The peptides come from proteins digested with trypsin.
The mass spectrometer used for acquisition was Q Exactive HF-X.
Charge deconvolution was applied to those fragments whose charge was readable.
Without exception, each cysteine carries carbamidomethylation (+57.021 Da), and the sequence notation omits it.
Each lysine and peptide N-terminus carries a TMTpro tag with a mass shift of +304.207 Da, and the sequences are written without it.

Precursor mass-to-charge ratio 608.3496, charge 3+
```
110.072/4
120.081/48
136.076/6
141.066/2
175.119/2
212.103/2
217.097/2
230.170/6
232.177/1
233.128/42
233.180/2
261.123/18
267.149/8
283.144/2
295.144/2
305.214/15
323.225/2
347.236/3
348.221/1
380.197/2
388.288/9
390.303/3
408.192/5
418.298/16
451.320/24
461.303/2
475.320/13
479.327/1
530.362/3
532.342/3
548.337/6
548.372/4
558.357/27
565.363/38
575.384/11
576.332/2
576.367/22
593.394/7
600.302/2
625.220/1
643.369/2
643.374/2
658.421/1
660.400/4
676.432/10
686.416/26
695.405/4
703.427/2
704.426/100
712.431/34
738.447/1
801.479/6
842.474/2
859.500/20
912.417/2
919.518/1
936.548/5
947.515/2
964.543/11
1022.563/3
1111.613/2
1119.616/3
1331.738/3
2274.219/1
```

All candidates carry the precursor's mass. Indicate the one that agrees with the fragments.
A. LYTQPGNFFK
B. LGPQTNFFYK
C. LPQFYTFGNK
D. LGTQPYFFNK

D, namely LGTQPYFFNK.

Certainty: 0.99
Peak labels: 120.081 (immonium F); 136.076 (immonium Y); 233.128 (internal PY-CO); 261.123 (internal PY); 267.149 (internal FF-CO); 295.144 (internal FF); 305.214 (whole tag); 390.303 (a1); 408.192 (internal PYF); 418.298 (b1); 451.320 (y1); 475.320 (b2); 548.337 (y2-NH3); 548.372 (a3); 558.357 (b3-H2O); 565.363 (y2); 576.367 (b3); 676.432 (a4); 686.416 (b4-H2O); 695.405 (y3-NH3); 704.426 (b4); 712.431 (y3); 801.479 (b5); 842.474 (y4-NH3); 859.500 (y4); 936.548 (a6); 947.515 (b6-NH3); 964.543 (b6); 1022.563 (y5); 1111.613 (b7); 1119.616 (y6)